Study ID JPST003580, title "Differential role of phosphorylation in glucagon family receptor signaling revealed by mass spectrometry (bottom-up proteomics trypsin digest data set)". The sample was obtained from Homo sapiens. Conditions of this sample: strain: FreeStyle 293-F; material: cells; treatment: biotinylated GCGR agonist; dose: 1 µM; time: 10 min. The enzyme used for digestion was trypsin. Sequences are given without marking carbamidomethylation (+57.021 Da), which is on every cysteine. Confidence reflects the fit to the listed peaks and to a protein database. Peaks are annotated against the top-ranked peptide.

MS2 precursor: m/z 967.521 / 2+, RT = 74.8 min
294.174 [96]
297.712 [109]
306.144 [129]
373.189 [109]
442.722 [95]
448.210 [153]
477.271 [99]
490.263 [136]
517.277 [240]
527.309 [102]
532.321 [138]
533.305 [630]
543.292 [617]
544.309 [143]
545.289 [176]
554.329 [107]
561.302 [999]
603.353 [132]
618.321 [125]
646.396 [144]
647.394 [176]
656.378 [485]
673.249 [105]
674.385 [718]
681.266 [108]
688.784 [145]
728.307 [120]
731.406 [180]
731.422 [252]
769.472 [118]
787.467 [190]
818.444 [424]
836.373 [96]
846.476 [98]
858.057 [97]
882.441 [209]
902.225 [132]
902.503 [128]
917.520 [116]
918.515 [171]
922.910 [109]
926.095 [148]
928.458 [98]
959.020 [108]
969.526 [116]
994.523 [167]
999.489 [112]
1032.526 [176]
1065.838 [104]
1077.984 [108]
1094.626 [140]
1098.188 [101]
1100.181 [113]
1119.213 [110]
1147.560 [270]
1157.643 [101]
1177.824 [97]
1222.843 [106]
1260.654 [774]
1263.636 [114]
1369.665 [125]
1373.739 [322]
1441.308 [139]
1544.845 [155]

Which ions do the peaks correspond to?
517.277 (y4), 618.321 (y5), 731.406 (y6), 818.444 (y7), 917.520 (y8), 1032.526 (y9), 1147.560 (y10), 1260.654 (y11), 1373.739 (y12), 561.302 (b6), 674.385 (b7), 787.467 (b8), 902.503 (b9), 373.189 (b4-H2O), 543.292 (b6-H2O), 656.378 (b7-H2O), 769.472 (b8-H2O), 533.305 (a6), 646.396 (a7), 959.020 (p-NH3 2+), 306.144 (internal TFG)

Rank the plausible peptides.
AATFGLILDDVSLTHLTF - near certain

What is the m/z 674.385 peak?
The ion observed at m/z 674.385 is b7. It represents the first 7 residues (AATFGLI), charge 1+.

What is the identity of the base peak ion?
The signal at m/z 561.302 corresponds to b6, namely the first 6 residues (AATFGL), charge 1+.

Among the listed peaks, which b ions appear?
b6, b7, b8 and b9.

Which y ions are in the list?
y4, y5, y6, y7, y8, y9, y10, y11 and y12.